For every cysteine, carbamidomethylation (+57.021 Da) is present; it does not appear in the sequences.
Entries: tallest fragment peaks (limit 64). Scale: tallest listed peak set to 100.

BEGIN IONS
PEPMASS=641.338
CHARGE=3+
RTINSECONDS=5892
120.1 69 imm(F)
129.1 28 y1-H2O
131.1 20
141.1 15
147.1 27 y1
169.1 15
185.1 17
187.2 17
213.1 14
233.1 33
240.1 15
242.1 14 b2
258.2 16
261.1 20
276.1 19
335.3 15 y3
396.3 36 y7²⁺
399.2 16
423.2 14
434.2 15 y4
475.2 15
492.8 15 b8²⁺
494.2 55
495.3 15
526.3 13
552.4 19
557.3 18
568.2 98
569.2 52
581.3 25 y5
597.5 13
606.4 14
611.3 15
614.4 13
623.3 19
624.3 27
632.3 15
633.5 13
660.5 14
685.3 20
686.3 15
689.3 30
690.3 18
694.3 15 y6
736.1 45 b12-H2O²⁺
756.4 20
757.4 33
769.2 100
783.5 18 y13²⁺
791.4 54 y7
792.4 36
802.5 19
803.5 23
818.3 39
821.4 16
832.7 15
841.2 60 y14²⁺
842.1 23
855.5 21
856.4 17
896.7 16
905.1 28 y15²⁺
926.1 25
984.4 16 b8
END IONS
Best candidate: LQDLRDENFPLFVTSK (0.99)
Chemical formula: C87H136N22O27
Explained intensity: 30%
Backbone bonds with an ion: 10 of 15
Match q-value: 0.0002
Source protein: TPR and ankyrin repeat-containing protein 1 (Trank1, Q8BV79)
Organism: Mus musculus
Stretches of unproven order: L4-N8, T14-S15

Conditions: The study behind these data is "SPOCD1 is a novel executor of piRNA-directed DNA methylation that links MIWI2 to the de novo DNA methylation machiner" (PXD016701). The biological material was derived from Mus musculus. Experimental condition: material: foetal testis; time: embryonic day 16.5; genotype: wild type; treatment: benzonase; extract: anti-HA immunoprecipitation. enzyme=trypsin. MS2 spectra: HCD, acquired on Orbitrap Fusion Lumos. Fragments were measured at unit resolution, so match them within 0.5 m/z.